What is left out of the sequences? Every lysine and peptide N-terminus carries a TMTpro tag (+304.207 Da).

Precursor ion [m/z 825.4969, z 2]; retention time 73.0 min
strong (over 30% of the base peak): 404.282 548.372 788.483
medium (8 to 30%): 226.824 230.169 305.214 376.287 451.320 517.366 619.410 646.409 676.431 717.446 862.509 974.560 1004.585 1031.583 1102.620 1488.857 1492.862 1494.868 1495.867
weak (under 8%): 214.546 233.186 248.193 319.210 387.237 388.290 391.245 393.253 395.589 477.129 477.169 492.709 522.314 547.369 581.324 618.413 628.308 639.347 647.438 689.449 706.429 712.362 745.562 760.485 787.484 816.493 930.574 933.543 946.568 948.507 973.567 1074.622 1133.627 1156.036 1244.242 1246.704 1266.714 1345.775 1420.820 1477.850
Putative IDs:
1) VIEAAWGAPK, probability 0.99
Elemental formula: C65[13C]14H126N14[15N]4O19
Theoretical neutral mass: 1648.9798 Da
Precursor error: -0.3 ppm
Share of listed intensity explained: 77%
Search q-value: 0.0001
Assignments:
y1 +K 451.32
y2 +P 548.37
y3 +A 619.41
y4 +G 676.43
y5 +W 862.51
y6 +A 933.54
y7 +A 1004.59
y8 +E 1133.63
y9 +I 1246.70
b1 +V 404.28
b2 +I 517.37
b3 +E 646.41
b4 +A 717.45
b5 +A 788.48
b6 +W 974.56
b7 +G 1031.58
b8 +A 1102.62
a1 376.29
a3 618.41
a4 689.45
a5 760.49
a6 946.57
a8 1074.62
p-H2O++ 816.49
cleaved tag 305.21

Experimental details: Cleaved with trypsin. Which instrument? Orbitrap Fusion Lumos.